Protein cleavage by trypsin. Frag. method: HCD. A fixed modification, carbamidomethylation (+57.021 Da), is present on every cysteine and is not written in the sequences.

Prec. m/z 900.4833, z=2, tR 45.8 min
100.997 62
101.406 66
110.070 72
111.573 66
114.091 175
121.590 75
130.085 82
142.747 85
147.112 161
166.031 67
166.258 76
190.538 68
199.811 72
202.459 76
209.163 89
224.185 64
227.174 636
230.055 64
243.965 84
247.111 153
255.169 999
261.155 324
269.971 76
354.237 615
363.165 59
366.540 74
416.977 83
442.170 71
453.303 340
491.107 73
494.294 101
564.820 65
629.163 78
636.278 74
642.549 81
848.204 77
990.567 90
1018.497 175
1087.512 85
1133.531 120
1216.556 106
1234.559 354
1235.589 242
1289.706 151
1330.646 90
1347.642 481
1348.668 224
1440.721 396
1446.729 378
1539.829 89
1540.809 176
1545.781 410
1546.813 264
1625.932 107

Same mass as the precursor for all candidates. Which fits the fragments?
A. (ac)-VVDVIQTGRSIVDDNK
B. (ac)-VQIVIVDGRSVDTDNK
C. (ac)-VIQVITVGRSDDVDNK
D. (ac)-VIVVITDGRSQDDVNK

D

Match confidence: 99%
Labelled peaks: 114.09 a1, 130.09 y1-NH3, 147.11 y1, 227.17 a2, 255.17 b2, 261.16 y2, 354.24 b3, 453.30 b4, 1018.50 y9, 1133.53 y10, 1216.56 y11-H2O, 1234.56 y11, 1347.64 y12, 1440.72 b13, 1446.73 y13, 1545.78 y14